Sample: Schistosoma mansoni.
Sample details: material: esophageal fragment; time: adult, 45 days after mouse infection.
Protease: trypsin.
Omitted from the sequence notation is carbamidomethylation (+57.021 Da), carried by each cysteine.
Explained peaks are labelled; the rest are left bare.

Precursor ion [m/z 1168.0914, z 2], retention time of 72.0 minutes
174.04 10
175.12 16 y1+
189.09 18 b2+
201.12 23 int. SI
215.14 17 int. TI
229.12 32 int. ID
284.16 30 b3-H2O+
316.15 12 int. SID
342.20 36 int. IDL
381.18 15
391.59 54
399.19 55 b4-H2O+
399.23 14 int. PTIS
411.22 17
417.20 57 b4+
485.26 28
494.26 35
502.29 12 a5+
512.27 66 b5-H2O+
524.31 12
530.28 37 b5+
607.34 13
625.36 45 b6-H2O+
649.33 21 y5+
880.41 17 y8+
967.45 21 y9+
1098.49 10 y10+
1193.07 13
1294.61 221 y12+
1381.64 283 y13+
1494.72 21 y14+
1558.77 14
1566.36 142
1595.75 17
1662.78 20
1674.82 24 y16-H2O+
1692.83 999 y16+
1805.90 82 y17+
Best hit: TSIDLLPTISPVMSGSSPEFTR (99%)
Modified residues: none
Formula: C102H167N25O35S
Error: -4.1 ppm
Explained intensity: 85%
Cleavages seen: 12 of 21
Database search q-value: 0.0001